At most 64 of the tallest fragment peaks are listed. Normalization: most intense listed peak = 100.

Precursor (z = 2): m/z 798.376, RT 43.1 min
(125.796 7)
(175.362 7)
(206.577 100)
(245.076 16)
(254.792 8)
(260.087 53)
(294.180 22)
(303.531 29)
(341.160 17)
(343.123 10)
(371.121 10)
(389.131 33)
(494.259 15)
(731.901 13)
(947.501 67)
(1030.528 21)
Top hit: SGDEIM[Oxidation]PGWIAEFK
Conf.: 0.90
PTMs: oxidation on M6 | Formula: C72H106N16O23S | Calculated mass: 1594.7337 Da | Cleavages seen: 5 of 13 | Protein's organism: Pyrococcus furiosus | Measured neutral mass: 1594.737 Da
Labelled peaks:
(125.796 7) "unassigned"
(175.362 7) "unassigned"
(206.577 100) "unassigned"
(245.076 16) "internal-DE"
(254.792 8) "unassigned"
(260.087 53) "b3"
(294.180 22) "y2"
(303.531 29) "unassigned"
(341.160 17) "internal-PGW"
(343.123 10) "unassigned"
(371.121 10) "b4-H2O"
(389.131 33) "b4"
(494.259 15) "y4"
(731.901 13) "unassigned"
(947.501 67) "y8"
(1030.528 21) "y9-CH4SO"

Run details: The biological material was derived from Pyrococcus furiosus. Conditions of this sample: strain: HisOnly; material: His-tag affinity eluate from cell lysate; genotype: plasmid expressing 6xHis-tag only; treatment: pulldown bait: His-tag only (control); time: 12 hours growth; medium: half-strength SME with yeast extract, peptone, pyruvate; setting: 95 °C, anaerobic. enzyme=trypsin. Instrument = Q Exactive HF.